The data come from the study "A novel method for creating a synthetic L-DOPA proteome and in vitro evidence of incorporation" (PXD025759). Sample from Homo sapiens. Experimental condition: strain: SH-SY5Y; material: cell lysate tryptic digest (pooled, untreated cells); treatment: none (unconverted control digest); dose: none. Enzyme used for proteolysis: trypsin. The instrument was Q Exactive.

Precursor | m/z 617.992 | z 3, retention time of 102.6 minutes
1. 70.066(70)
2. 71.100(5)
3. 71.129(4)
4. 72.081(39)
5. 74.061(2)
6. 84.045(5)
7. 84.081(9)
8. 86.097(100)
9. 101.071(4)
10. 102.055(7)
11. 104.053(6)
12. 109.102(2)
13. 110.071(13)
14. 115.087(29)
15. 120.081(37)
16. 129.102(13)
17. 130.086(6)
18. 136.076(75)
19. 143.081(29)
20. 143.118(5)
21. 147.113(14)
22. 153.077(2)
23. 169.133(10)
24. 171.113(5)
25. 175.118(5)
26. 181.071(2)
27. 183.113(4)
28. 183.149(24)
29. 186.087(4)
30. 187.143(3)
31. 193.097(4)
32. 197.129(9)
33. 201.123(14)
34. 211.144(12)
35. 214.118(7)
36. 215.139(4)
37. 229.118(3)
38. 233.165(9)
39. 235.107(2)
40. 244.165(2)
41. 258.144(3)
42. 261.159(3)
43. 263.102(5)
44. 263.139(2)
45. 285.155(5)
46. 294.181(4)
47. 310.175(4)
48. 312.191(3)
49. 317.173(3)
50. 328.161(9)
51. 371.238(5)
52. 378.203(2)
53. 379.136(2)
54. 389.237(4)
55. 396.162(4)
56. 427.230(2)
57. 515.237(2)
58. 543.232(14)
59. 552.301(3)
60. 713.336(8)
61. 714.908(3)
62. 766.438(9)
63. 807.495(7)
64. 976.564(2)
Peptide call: [+43.0058]-HSQFIGYPITLYLEK (35%); or [+43.0058]-HSQFLGYPITLYLEK (35%); or another sequence or form (30%)
I/L variants: identical fragment masses.
Fragment assignments, assuming the first: 70.066 [imm. P] | 74.061 [y1^2] | 84.045 [imm. E-H2O] | 84.081 [imm. K-NH3] | 86.097 [imm. L/I] | 101.071 [imm. Q] | 102.055 [imm. E] | 110.071 [imm. H] | 120.081 [imm. F] | 129.102 [y1-H2O] | 130.086 [y1-NH3] | 136.076 [imm. Y] | 143.118 [int. IG-CO] | 147.113 [y1] | 153.077 [a1] | 171.113 [int. IG] | 181.071 [b1] | 183.149 [int. PI-CO] | 187.143 [int. IT-CO] | 197.129 [int. IT-H2O] | 211.144 [int. PI] | 215.139 [int. IT] | 233.165 [int. FI-CO] | 258.144 [y2-H2O] | 261.159 [int. FI] | 294.181 [int. PIT-H2O] | 312.191 [int. PIT] | 378.203 [int. TLY] | 379.136 [b3-NH3] | 389.237 [y3] | 396.162 [b3] | 515.237 [a4] | 543.232 [b4] | 552.301 [y4] | 713.336 [b6] | 766.438 [y6] | 976.564 [y8]